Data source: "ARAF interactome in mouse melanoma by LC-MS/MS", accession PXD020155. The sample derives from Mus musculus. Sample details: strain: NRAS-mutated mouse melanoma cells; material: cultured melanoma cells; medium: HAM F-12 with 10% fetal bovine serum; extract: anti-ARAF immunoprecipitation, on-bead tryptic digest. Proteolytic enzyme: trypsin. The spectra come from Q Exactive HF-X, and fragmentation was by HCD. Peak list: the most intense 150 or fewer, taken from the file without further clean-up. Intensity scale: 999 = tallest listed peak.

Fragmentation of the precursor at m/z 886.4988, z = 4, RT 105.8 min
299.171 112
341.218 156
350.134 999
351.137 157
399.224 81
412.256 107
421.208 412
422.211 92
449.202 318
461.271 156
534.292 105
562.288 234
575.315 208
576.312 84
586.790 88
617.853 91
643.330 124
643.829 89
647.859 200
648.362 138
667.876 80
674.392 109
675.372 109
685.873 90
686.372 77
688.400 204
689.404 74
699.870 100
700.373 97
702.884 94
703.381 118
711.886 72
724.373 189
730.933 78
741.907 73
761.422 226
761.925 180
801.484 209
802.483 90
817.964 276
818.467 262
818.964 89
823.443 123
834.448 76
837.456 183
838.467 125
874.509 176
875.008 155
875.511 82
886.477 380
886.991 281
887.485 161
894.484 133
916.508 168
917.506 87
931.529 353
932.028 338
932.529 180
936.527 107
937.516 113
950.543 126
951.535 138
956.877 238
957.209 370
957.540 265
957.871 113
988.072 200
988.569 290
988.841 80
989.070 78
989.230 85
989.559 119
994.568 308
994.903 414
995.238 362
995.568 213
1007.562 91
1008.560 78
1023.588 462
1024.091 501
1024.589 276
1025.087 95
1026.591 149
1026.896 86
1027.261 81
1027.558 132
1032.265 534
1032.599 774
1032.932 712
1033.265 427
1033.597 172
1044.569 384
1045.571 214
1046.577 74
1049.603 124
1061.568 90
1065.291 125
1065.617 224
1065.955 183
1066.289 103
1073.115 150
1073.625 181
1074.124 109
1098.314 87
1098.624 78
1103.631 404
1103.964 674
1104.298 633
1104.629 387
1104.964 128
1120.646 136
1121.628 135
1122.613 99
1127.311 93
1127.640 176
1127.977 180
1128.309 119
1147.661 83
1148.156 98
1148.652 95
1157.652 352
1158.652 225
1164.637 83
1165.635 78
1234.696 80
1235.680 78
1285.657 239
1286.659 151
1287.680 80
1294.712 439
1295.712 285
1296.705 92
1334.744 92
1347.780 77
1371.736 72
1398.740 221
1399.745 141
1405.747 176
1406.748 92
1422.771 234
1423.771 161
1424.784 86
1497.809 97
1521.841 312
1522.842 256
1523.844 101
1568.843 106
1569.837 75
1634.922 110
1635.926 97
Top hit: YADVIIPRGADNLVAINLIVQHIQDILNGGLSK
Assignment confidence: secure, 99%
Modified residues: none
Chemical formula: C159H264N44O47
Theoretical neutral mass: 3541.9621 Da
Mass error: +1.1 ppm
Cleavages seen: 23 of 32
Organism: Mus musculus
Precursor neutral mass: 3541.966 Da
Identified fragments: 299.171 [int. AIN] | 341.218 [int. INL] | 350.134 [b3] | 351.137 [b3 M+1] | 399.224 [int. ADVI] | 412.256 [int. AINL] | 421.208 [a4] | 422.211 [a4 M+1] | 449.202 [b4] | 461.271 [y5] | 534.292 [a5] | 562.288 [b5] | 575.315 [y6] | 643.330 [b12++] | 643.829 [b12++ M+1] | 647.859 [y12++] | 648.362 [y12++ M+1] | 675.372 [b6] | 688.400 [y7] | 689.404 [y7 M+1] | 699.870 [b13++] | 700.373 [b13++ M+1] | 702.884 [y13-H2O++] | 703.381 [y13-NH3++] | 711.886 [y13++] | 761.422 [y14++] | 761.925 [y14++ M+1] | 801.484 [y8] | 802.483 [y8 M+1] | 817.964 [y15++] | 818.467 [y15++ M+1] | 818.964 [y15++ M+2] | 874.509 [y16++] | 875.008 [y16++ M+1] | 875.511 [y16++ M+2] | 916.508 [y9] | 917.506 [y9 M+1] | 931.529 [y17++] | 932.028 [y17++ M+1] | 932.529 [y17++ M+2] | 956.877 [y27+++] | 957.209 [y27+++ M+1] | 957.540 [y27+++ M+2] | 957.871 [y27+++ M+3] | 988.072 [y18++] | 988.569 [y18++ M+1] | 989.070 [y18++ M+2] | 994.568 [y28+++] | 994.903 [y28+++ M+1] | 995.238 [y28+++ M+2] | 995.568 [y28+++ M+3] | 1023.588 [y19++] | 1024.091 [y19++ M+1] | 1024.589 [y19++ M+2] | 1025.087 [y19++ M+3] | 1032.265 [y29+++] | 1032.599 [y29+++ M+1] | 1032.932 [y29+++ M+2] | 1033.265 [y29+++ M+3] | 1044.569 [y10] | 1045.571 [y10 M+1] | 1046.577 [y10 M+2] | 1065.291 [y30+++] | 1065.617 [y30+++ M+1] | 1065.955 [y30+++ M+2] | 1066.289 [y30+++ M+3] | 1073.115 [y20++] | 1073.625 [y20++ M+1] | 1074.124 [y20++ M+2] | 1103.631 [y31+++] | 1103.964 [y31+++ M+1] | 1104.298 [y31+++ M+2] | 1104.629 [y31+++ M+3] | 1127.311 [y32+++] | 1127.640 [y32+++ M+1] | 1127.977 [y32+++ M+2] | 1128.309 [y32+++ M+3] | 1157.652 [y11] | 1158.652 [y11 M+1] | 1235.680 [y23-NH3++] | 1285.657 [b12] | 1286.659 [b12 M+1] | 1294.712 [y12] | 1295.712 [y12 M+1] | 1296.705 [y12 M+2] | 1398.740 [b13] | 1399.745 [b13 M+1] | 1405.747 [y13-NH3] | 1406.748 [y13-NH3 M+1] | 1422.771 [y13] | 1423.771 [y13 M+1] | 1424.784 [y13 M+2] | 1497.809 [b14] | 1521.841 [y14] | 1522.842 [y14 M+1] | 1523.844 [y14 M+2] | 1568.843 [b15] | 1569.837 [b15 M+1] | 1634.922 [y15] | 1635.926 [y15 M+1]